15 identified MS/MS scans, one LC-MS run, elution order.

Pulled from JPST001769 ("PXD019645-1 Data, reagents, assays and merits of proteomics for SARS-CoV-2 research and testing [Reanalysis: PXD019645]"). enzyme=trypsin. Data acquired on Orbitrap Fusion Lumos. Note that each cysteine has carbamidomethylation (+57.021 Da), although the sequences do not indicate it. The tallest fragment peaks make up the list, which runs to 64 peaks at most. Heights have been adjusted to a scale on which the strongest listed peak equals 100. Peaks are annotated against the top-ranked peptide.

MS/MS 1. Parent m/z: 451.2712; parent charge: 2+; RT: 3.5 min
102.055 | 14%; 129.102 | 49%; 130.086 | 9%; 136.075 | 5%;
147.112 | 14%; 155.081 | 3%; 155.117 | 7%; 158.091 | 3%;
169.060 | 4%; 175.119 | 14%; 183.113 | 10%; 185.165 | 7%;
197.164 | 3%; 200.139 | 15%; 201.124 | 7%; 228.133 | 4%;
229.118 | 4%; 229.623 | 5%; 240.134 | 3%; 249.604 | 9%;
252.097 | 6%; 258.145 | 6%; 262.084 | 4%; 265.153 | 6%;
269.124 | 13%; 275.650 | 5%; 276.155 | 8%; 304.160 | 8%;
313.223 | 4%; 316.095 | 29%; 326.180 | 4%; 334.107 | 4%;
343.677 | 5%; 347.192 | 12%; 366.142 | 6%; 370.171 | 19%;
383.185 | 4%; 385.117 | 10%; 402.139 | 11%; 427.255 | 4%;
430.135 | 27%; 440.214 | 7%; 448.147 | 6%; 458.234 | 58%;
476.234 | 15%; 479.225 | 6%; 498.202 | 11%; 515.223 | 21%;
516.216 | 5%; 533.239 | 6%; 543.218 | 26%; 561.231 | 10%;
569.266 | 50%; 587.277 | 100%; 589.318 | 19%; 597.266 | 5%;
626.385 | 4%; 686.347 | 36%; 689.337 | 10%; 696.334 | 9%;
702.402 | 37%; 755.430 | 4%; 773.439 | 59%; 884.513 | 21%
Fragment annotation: y1 = 147.112; y2 = 276.155; y3 = 347.192; y4 = 476.234; y5 = 589.318; y6 = 702.402; y7 = 773.439; b2 = 200.139; b3 = 313.223; b6 = 626.385; b7 = 755.430; y1-H2O = 129.102; y1-NH3 = 130.086; y2-H2O = 258.145; b2-NH3 = 183.113; int ALIE = 427.255; imm E = 102.055
Rank 1: KALIEAEK, near certain

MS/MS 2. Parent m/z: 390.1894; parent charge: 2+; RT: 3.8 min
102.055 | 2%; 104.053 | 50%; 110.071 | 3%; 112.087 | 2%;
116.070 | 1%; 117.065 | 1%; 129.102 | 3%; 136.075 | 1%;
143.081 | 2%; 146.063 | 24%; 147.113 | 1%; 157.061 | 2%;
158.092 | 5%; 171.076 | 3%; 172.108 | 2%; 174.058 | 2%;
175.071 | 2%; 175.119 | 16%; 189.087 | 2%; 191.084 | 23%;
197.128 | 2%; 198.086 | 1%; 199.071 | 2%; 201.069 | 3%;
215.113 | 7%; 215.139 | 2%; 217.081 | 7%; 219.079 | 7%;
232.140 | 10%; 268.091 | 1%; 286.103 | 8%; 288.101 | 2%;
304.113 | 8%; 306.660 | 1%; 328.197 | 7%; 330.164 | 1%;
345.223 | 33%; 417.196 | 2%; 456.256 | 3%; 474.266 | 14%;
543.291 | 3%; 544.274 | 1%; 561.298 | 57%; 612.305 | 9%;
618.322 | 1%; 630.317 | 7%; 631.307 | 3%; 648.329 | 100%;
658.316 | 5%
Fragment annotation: y1 = 175.119; y2 = 232.140; y3 = 345.223; y4 = 474.266; y5 = 561.298; y6 = 648.329; b2 = 219.079; y1-NH3 = 158.092; y2-NH3 = 215.113; y3-NH3 = 328.197; y4-H2O = 456.256; y5-H2O = 543.291; y5-NH3 = 544.274; y6-H2O = 630.317; y6-NH3 = 631.307; b2-H2O = 201.069; b3-H2O = 288.101; a2 = 191.084; int SS-H2O = 157.061; int SS = 175.071; int SE-CO = 189.087; int SE-H2O = 199.071; int SE = 217.081; int SSE-H2O = 286.103; int SSE = 304.113; int SEI = 330.164; int SSEI = 417.196; imm E = 102.055; imm M = 104.053; imm R-NH3 = 112.087
Rank 1: MSSEIGR, near certain

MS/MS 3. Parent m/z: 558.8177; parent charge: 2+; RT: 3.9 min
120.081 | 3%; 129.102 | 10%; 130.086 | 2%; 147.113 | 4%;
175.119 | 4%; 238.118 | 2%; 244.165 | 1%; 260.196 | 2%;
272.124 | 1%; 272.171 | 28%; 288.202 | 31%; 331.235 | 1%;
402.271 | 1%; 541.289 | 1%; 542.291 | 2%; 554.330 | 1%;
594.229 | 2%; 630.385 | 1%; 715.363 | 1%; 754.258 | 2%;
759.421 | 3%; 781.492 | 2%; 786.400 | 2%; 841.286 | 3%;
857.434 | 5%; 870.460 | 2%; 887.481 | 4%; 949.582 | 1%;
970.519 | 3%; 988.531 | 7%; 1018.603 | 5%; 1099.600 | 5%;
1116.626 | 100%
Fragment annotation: y1 = 147.113; y2 = 260.196; y3 = 331.235; y4 = 402.271; y6 = 630.385; y7 = 759.421; y8 = 887.481; y9 = 988.531; b6 = 715.363; b7 = 786.400; b8 = 857.434; b9 = 970.519; y1-H2O = 129.102; y1-NH3 = 130.086; y8-NH3 = 870.460; prec = 1116.626
Rank 1: KTQEEVAALK, near certain

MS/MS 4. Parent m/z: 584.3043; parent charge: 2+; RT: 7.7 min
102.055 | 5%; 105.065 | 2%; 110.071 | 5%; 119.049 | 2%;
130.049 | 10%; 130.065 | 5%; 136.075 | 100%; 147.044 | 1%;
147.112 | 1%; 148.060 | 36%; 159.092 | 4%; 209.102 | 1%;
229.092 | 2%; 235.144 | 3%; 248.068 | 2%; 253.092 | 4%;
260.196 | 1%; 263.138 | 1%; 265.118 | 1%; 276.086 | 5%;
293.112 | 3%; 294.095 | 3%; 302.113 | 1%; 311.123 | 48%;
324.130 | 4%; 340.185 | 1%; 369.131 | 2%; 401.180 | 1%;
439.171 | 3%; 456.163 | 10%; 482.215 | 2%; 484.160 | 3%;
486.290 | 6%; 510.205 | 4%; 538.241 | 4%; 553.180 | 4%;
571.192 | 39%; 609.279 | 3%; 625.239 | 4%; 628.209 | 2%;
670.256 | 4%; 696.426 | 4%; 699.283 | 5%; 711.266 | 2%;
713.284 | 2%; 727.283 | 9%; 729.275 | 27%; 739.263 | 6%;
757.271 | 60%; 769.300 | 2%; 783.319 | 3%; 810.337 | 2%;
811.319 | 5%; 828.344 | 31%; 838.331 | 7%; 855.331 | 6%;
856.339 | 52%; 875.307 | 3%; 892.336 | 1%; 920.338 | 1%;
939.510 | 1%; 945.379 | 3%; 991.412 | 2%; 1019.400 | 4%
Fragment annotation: y1 = 147.112; y2 = 260.196; y4 = 486.290; y6 = 696.426; y8 = 939.510; b2 = 229.092; imm E = 102.055
Rank 1: NNNEPLPEIK, very likely

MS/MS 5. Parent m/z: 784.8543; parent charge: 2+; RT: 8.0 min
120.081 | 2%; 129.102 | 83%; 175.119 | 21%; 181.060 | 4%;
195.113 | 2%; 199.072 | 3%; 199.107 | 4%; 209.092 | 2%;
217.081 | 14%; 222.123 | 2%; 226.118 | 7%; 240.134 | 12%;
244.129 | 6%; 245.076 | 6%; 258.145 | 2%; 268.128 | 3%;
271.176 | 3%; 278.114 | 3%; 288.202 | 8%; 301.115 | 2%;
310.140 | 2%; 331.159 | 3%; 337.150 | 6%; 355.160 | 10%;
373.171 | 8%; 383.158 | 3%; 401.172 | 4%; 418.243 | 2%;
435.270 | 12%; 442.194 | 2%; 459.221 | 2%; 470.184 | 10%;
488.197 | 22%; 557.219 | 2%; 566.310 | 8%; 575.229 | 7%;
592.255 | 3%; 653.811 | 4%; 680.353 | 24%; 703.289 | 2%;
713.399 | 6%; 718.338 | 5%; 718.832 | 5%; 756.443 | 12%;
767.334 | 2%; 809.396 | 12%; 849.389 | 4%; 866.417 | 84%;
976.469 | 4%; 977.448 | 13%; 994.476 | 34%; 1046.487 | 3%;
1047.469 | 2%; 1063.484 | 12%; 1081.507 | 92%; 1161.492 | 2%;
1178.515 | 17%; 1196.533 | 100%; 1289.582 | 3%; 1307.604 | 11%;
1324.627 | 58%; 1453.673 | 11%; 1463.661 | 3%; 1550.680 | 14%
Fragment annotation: y1 = 175.119; y2 = 288.202; y3 = 435.270; y4 = 566.310; y5 = 680.353; y6 = 809.396; y7 = 866.417; y8 = 994.476; y9 = 1081.507; y10 = 1196.533; y11 = 1324.627; y12 = 1453.673; b2 = 245.076; b3 = 373.171; b4 = 488.197; b5 = 575.229; b6 = 703.289; y2-NH3 = 271.176; y3-NH3 = 418.243; y7-NH3 = 849.389; y8-H2O = 976.469; y8-NH3 = 977.448; y10-H2O = 1178.515; y11-NH3 = 1307.604; y11-H2O++ = 653.811; y12-H2O++ = 718.338; y12-NH3++ = 718.832; b3-H2O = 355.160; b4-H2O = 470.184; b5-H2O = 557.219; a2 = 217.081; int EK-H2O = 240.134; int KD = 244.129; int EK = 258.145; int GEN = 301.115; int KDS = 331.159; int KDSQ = 459.221; imm F = 120.081
Rank 1: DEKDSQGENMFLR, near certain

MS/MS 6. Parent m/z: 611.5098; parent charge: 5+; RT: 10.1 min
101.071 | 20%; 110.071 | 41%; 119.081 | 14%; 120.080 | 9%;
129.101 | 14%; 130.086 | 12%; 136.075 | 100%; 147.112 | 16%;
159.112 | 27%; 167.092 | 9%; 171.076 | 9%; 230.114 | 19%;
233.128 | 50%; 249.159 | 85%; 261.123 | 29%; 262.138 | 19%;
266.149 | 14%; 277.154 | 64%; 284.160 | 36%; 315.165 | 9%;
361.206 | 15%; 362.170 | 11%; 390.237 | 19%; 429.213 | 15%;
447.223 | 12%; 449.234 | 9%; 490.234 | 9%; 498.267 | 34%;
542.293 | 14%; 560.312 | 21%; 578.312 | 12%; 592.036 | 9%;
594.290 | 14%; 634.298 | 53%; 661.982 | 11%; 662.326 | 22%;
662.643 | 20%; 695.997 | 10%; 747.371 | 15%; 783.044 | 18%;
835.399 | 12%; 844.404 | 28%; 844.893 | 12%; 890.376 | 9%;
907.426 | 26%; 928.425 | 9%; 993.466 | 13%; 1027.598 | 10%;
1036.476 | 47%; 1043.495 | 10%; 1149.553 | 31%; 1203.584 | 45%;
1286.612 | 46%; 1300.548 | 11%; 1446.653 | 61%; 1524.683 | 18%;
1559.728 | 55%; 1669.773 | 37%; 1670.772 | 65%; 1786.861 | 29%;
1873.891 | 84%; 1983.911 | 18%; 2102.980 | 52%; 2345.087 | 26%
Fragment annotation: y1 = 147.112; y2 = 262.138; y3 = 361.206; y4 = 498.267; y8 = 907.426; y9 = 1036.476; y10 = 1149.553; y11 = 1286.612; y12 = 1446.653; y13 = 1559.728; y14++ = 844.404; y15 = 1786.861; y16 = 1873.891; y18 = 2102.980; b2 = 277.154; b3 = 390.237; b5 = 578.312; y1-H2O = 129.101; y1-NH3 = 130.086; y14-H2O = 1669.773; y14-NH3 = 1670.772; y14-H2O++ = 835.399; y16-H2O++ = 928.425; y17-H2O = 1983.911; y18-NH3++ = 1043.495; y20-H2O = 2345.087; b5-H2O = 560.312; a2 = 249.159; int TQ = 230.114; int PY-CO = 233.128; int PY = 261.123; int QSV = 315.165; int PYT = 362.170; imm Q = 101.071; imm H = 110.071; imm Y = 136.075
Rank 1: IYISTLPYTQSVQICHIEGSQHHVDK, near certain

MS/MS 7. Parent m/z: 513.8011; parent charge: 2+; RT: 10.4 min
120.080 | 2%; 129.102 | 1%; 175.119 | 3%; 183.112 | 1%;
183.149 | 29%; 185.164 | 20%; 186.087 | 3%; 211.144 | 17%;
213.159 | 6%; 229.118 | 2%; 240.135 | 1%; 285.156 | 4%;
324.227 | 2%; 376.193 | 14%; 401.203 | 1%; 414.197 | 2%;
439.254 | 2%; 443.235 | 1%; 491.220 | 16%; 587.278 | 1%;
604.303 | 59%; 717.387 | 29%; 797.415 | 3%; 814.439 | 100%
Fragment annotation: y1 = 175.119; y3 = 376.193; y4 = 491.220; y5 = 604.303; y6 = 717.387; y7 = 814.439; b2 = 213.159; y5-NH3 = 587.278; y7-NH3 = 797.415; a2 = 185.164; int PL-CO = 183.149; int PL = 211.144; int LD = 229.118; int PLL = 324.227; int PLLD = 439.254
Rank 1: LVPLLDSNR, near certain

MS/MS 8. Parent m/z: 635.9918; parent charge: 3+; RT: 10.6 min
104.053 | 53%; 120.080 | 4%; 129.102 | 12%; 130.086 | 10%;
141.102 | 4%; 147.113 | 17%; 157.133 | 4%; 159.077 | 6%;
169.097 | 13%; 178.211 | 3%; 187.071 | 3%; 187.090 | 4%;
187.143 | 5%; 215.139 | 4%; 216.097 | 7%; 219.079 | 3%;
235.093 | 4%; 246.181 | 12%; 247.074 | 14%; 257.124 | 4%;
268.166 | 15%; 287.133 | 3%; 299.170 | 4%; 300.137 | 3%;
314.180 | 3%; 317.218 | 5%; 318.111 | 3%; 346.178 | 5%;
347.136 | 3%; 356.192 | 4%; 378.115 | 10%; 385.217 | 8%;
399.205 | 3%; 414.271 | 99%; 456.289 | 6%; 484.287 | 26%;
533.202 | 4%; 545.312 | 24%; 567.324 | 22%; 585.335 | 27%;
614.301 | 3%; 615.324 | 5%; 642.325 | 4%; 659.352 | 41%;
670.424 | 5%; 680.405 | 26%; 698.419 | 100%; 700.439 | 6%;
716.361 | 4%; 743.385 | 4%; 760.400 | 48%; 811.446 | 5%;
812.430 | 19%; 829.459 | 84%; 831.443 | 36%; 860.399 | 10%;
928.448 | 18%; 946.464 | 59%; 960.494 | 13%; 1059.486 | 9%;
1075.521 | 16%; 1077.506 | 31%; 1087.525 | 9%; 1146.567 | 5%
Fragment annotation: y1 = 147.113; y2 = 246.181; y3 = 317.218; y4 = 414.271; y5 = 545.312; y6 = 659.352; y7 = 760.400; y8 = 831.443; y9 = 946.464; y10 = 1077.506; b3 = 314.180; b4 = 385.217; b5 = 484.287; b6 = 585.335; b7 = 698.419; b8 = 829.459; b9 = 960.494; b10 = 1075.521; b11 = 1146.567; y1-H2O = 129.102; y1-NH3 = 130.086; y6-NH3 = 642.325; y9-H2O = 928.448; y10-H2O = 1059.486; b2-NH3 = 169.097; b6-H2O = 567.324; b7-H2O = 680.405; b8-H2O = 811.446; b8-NH3 = 812.430; a5 = 456.289; a7 = 670.424; int DA-CO = 159.077; int DA = 187.071; int TL-CO = 187.143; int TL = 215.139; int TN = 216.097; int MD-CO = 219.079; int MD = 247.074; int GQA = 257.124; int PAV = 268.166; int ATN = 287.133; int QAV = 299.170; int MPA = 300.137; int MDA = 318.111; int TLM = 346.178; int TNM = 347.136; int GQAV = 356.192; int MMD = 378.115; int MPAV = 399.205; imm M = 104.053
Rank 1: KGQAVTLMMDATNMPAVK, near certain

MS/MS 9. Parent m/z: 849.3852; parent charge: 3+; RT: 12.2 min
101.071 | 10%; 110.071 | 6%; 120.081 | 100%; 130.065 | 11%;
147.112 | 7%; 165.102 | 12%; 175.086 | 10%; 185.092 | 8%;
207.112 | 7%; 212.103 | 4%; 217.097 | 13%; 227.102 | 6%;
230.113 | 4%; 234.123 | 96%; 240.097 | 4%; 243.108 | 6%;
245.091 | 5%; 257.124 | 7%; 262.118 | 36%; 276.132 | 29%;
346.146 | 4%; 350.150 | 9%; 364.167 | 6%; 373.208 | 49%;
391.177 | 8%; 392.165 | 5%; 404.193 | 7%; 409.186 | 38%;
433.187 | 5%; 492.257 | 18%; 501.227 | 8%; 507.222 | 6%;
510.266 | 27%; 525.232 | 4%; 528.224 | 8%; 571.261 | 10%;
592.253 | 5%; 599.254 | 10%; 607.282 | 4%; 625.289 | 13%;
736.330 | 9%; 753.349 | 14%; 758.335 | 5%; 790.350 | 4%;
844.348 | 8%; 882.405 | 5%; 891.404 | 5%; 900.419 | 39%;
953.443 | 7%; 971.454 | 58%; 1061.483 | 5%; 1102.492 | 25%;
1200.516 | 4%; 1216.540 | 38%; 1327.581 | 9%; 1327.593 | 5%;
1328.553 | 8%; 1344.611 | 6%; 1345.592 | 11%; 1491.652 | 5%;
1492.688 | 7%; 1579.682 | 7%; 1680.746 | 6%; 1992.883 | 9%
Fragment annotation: y1 = 147.112; y3 = 373.208; y4 = 510.266; y5 = 625.289; y6 = 753.349; y7 = 900.419; y8 = 971.454; y9 = 1102.492; y10 = 1216.540; y11 = 1344.611; y12 = 1491.652; b2 = 262.118; b3 = 409.186; b20++ = 1200.516; y4-H2O = 492.257; y5-H2O = 607.282; y6-NH3 = 736.330; y7-H2O = 882.405; y8-H2O = 953.443; y11-NH3 = 1327.581; y17-NH3 = 1992.883; b2-NH3 = 245.091; b3-H2O = 391.177; b3-NH3 = 392.165; a2 = 234.123; int QT-H2O = 212.103; int PE = 227.102; int QT = 230.113; int QN = 243.108; int QQ = 257.124; int FQ = 276.132; int MAF = 350.150; int FQQ = 404.193; imm Q = 101.071; imm H = 110.071; imm F = 120.081
Rank 1: NFFQQTTTSFQNMAFQDHPEK, near certain

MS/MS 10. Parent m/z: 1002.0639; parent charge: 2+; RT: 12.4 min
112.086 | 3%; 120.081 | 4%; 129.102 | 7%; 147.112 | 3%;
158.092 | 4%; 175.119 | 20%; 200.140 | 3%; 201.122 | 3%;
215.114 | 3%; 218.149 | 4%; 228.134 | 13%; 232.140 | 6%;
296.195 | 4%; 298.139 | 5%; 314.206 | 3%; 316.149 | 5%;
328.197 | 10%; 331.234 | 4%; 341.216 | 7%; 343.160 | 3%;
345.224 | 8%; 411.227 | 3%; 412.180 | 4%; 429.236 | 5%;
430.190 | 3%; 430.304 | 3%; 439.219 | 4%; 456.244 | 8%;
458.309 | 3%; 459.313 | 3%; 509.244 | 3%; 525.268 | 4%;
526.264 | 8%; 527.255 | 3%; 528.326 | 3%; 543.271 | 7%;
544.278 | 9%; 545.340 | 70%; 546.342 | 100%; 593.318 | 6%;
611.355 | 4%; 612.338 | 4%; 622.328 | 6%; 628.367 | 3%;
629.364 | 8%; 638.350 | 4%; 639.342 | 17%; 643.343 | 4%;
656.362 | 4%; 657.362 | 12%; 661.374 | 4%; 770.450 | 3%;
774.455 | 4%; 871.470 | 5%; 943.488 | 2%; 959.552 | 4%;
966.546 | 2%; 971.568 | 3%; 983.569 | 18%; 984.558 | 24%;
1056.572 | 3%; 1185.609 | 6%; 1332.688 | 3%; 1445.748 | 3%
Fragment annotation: y1 = 147.112; y2 = 218.149; y3 = 331.234; y4 = 430.304; b9 = 943.488; b10 = 1056.572; b11 = 1185.609; b11++ = 593.318; b12 = 1332.688; b13 = 1445.748; y1-H2O = 129.102; y2-H2O = 200.140; y2-NH3 = 201.122; y3-NH3 = 314.206; b6-H2O = 612.338; imm F = 120.081
Rank 1: KLEATSAQNIEFLQVIAK, very likely

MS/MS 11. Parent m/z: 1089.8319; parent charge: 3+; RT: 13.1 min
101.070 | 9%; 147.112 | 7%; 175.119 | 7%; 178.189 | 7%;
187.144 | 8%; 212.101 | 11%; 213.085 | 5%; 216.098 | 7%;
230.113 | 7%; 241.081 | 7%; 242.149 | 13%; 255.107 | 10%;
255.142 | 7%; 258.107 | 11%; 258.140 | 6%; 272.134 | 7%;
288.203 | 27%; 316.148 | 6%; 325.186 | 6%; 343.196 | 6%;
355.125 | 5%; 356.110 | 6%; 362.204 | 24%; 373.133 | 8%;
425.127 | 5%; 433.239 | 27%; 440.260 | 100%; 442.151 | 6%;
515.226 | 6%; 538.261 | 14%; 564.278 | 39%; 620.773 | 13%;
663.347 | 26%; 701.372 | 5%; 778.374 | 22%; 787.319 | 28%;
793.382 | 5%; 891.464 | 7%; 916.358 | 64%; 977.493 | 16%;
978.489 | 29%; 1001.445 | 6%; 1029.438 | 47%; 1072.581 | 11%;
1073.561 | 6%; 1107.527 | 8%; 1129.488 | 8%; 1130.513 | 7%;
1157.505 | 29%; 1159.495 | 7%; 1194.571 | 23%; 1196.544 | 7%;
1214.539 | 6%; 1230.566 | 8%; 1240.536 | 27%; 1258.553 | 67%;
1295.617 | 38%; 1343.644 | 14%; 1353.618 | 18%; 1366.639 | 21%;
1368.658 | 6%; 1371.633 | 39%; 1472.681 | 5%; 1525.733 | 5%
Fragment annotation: y1 = 147.112; y3 = 362.204; y4 = 433.239; y5 = 564.278; y6 = 663.347; y7 = 778.374; y8 = 891.464; y9 = 978.489; y10 = 1107.527; y11 = 1194.571; y12 = 1295.617; y13 = 1366.639; b2 = 272.134; b7 = 787.319; b8 = 916.358; b9 = 1029.438; b9++ = 515.226; b10 = 1157.505; b11 = 1258.553; b12 = 1371.633; y2-NH3 = 258.140; b2-NH3 = 255.107; b11-H2O = 1240.536; b11-H2O++ = 620.773; b12-H2O = 1353.618; a9 = 1001.445; a12 = 1343.644; int QT-H2O = 212.101; int SQ = 216.098; int QT = 230.113; int LQ = 242.149; int QE = 258.107; int SLD = 316.148; int LQT-H2O = 325.186; int LQT = 343.196; int QED-H2O = 355.125; int QED = 373.133; imm Q = 101.070
Rank 1: DRPSESDELQTIQEDSAATSESLDVMASQK, near certain

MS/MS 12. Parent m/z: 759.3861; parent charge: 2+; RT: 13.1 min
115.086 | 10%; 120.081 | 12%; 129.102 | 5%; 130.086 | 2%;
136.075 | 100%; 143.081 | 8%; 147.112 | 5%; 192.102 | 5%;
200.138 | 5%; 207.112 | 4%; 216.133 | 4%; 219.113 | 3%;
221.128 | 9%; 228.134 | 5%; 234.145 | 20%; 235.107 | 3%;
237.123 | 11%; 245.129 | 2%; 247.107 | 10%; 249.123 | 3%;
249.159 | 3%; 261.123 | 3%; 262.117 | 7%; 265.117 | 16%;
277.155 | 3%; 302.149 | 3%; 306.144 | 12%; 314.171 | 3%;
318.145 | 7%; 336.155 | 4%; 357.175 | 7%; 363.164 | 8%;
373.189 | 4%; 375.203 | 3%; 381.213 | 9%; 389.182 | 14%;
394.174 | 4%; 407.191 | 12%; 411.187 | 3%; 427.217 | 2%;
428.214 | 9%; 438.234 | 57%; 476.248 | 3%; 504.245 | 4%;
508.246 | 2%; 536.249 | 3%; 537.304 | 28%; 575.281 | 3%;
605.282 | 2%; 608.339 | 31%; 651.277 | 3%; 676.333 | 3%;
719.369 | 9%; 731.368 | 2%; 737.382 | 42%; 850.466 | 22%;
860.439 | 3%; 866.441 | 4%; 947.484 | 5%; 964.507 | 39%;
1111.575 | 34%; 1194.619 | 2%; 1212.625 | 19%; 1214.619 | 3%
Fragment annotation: y1 = 147.112; y2 = 234.145; y3 = 381.213; y4 = 438.234; y5 = 537.304; y6 = 608.339; y7 = 737.382; y8 = 850.466; y9 = 964.507; y10 = 1111.575; y11 = 1212.625; b2 = 143.081; b3 = 306.144; b4 = 407.191; y1-H2O = 129.102; y1-NH3 = 130.086; y2-H2O = 216.133; y7-H2O = 719.369; y9-NH3 = 947.484; y11-H2O = 1194.619; b4-H2O = 389.182; b5-H2O = 536.249; b6-NH3 = 651.277; a2 = 115.086; int NI-CO = 200.138; int AY-CO = 207.112; int TF-CO = 221.128; int NI = 228.134; int AY = 235.107; int YT-CO = 237.123; int YT-H2O = 247.107; int TF = 249.123; int FN = 262.117; int YT = 265.117; int IEA = 314.171; int AYT-H2O = 318.145; int AYT = 336.155; int NIE = 357.175; int TFN = 363.164; int FNI = 375.203; int NIEA = 428.214; int TFNI = 476.248; int FNIE = 504.245; imm F = 120.081; imm Y = 136.075
Rank 1: AAYTFNIEAVGFSK, near certain

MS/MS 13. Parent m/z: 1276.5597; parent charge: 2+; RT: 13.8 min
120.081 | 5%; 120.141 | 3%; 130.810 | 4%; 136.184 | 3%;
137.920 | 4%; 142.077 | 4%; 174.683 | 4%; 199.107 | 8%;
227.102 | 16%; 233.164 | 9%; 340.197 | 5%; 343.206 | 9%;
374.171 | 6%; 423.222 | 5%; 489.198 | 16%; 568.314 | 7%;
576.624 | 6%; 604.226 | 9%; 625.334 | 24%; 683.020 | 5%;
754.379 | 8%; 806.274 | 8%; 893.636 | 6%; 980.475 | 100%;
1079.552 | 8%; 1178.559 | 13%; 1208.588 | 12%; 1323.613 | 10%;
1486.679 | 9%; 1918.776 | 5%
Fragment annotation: y3 = 343.206; y6 = 568.314; y7 = 625.334; y8 = 754.379; y10 = 980.475; y11 = 1079.552; y12 = 1208.588; y13 = 1323.613; y14 = 1486.679; y18 = 1918.776; b3-H2O = 340.197; a2 = 233.164; int PE-CO = 199.107; int PE = 227.102; int FPE = 374.171; int PEFD = 489.198; int PEFDD = 604.226; imm F = 120.081
Rank 1: LFPEFDDSDYDEVPEEGPGAPAR, very likely

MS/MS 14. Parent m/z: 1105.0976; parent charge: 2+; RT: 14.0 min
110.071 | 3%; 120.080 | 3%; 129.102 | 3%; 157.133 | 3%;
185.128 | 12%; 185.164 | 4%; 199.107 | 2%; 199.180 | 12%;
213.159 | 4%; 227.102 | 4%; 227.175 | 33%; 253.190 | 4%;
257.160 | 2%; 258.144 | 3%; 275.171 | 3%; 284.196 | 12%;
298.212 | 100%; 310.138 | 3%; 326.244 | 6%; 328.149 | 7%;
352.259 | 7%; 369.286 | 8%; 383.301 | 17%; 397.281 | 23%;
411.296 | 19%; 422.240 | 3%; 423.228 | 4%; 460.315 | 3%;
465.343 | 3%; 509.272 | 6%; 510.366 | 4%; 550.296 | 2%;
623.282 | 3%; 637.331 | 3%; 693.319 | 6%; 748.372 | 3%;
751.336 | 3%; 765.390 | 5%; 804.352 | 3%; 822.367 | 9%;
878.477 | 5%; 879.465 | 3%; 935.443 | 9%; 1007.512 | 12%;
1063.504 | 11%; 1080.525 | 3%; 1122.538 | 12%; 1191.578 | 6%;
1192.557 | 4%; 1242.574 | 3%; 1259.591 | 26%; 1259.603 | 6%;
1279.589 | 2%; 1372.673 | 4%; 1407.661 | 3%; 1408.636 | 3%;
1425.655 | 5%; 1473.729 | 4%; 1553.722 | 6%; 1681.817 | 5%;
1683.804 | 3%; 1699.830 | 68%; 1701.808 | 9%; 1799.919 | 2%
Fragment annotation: y2 = 275.171; y3 = 422.240; y4 = 509.272; y5 = 637.331; y6 = 765.390; y7 = 878.477; y8 = 1007.512; y9 = 1122.538; y10 = 1259.603; y11 = 1372.673; y12 = 1473.729; y14 = 1699.830; b2 = 227.175; b3 = 298.212; b4 = 411.296; b5 = 510.366; y1-H2O = 129.102; y2-H2O = 257.160; y2-NH3 = 258.144; y6-NH3 = 748.372; y10-NH3 = 1242.574; y14-H2O = 1681.817; a2 = 199.180; a4 = 383.301; int LA-CO = 157.133; int LA = 185.128; int LV-CO = 185.164; int PE-CO = 199.107; int LV = 213.159; int PE = 227.102; int ALV = 284.196; int PET-H2O = 310.138; int PET = 328.149; int LALV = 397.281; int PETIHD = 693.319; imm H = 110.071; imm F = 120.080
Rank 1: ILALVPETIHDELQQSFQK, near certain

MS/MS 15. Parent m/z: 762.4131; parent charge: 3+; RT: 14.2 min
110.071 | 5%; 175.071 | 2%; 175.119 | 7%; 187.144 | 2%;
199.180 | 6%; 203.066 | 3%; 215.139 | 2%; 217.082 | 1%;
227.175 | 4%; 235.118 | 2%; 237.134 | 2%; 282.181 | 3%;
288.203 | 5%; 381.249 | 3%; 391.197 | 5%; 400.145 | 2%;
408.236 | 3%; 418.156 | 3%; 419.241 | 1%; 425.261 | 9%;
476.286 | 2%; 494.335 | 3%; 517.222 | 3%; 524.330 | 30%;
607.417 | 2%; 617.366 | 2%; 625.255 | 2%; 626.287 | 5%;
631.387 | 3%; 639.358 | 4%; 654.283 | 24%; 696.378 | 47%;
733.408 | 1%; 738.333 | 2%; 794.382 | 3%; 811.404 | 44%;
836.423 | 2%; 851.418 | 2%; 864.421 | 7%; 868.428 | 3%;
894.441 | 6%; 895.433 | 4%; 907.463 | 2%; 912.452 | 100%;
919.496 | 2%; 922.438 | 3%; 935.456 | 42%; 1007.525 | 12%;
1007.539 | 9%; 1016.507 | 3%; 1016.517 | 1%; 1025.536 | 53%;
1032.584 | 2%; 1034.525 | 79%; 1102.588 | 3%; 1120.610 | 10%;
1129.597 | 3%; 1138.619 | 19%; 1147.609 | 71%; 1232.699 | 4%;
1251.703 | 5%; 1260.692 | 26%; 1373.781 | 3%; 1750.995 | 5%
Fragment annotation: y1 = 175.119; y2 = 288.203; y3 = 425.261; y4 = 524.330; y5 = 639.358; y6 = 696.378; y7 = 811.404; y8 = 912.452; y9 = 1025.536; y10 = 1138.619; y11 = 1251.703; b2 = 203.066; b4 = 418.156; b5 = 517.222; b6 = 654.283; b8 = 864.421; b9 = 935.456; b10 = 1034.525; b11 = 1147.609; b12 = 1260.692; b13 = 1373.781; y3-NH3 = 408.236; y7-NH3 = 794.382; y8-H2O = 894.441; y8-NH3 = 895.433; y9-H2O = 1007.525; y10-H2O = 1120.610; y16-H2O = 1750.995; b4-H2O = 400.145; b10-H2O = 1016.517; b11-H2O = 1129.597; a2 = 175.071; a6 = 626.287; a8 = 836.423; a9 = 907.463; a12 = 1232.699; int LT-CO = 187.144; int LL-CO = 199.180; int LT = 215.139; int TD = 217.082; int LL = 227.175; int HP = 235.118; int VH = 237.134; int PLA = 282.181; int PLAV = 381.249; int HPLA = 419.241; int PLAVL = 494.335; int PLAVLL = 607.417; imm H = 110.071
Rank 1: DSSQVHPLAVLLLTDGDVHIR, near certain